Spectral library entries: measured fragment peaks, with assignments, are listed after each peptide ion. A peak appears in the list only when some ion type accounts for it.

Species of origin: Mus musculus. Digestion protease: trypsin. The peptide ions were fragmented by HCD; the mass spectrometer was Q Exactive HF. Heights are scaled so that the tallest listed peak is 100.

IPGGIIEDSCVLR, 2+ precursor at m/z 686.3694
102.056	4	immonium E
127.087	4	int PG-CO
155.081	10	int PG
175.119	7	y_1
183.150	13	a_2
185.165	13	int VL-CO
211.145	10	b_2
212.103	21	int PGG
213.161	6	int VL
228.134	5	int GGI
297.192	33	a_4
325.187	40	b_4
410.278	12	a_5
438.272	17	b_5
577.314	18	y_5
629.828	100	y_12²⁺
677.364	5	precursor-H2O²⁺
692.340	20	y_6
821.384	51	y_7
934.467	75	y_8
1047.553	7	y_9
1104.577	12	y_10
1161.596	52	y_11
1258.645	15	y_12
Probability correct: 99%

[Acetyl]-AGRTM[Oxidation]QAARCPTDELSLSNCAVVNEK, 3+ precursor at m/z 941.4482
129.102	7	y_1-H2O
130.086	6	y_1-NH3
147.113	14	y_1
258.144	7	y_2-H2O
276.155	9	y_2
373.171	9	y_3-NH3
390.198	22	y_3
472.242	3	y_4-NH3
489.267	18	y_4
501.254	3	b_9²⁺
588.336	4	y_5
709.320	34	b_13²⁺
773.842	4	b_14²⁺
830.383	6	b_15²⁺
864.900	3	b_16-H2O²⁺
873.904	5	b_16²⁺
876.424	3	y_8
920.119	100	precursor-CH4SO³⁺
930.441	9	b_17²⁺
935.449	11	precursor-H2O³⁺
963.457	3	y_9
973.961	4	b_18²⁺
1082.493	4	b_20²⁺
1086.504	6	b_10-H2O
1104.504	4	b_10
1118.004	17	b_21²⁺
1163.577	3	y_11
1167.543	22	b_22²⁺
1217.073	18	b_23²⁺
1274.092	7	b_24²⁺
1338.625	7	b_25²⁺
1405.706	10	y_13
Probability correct: 99%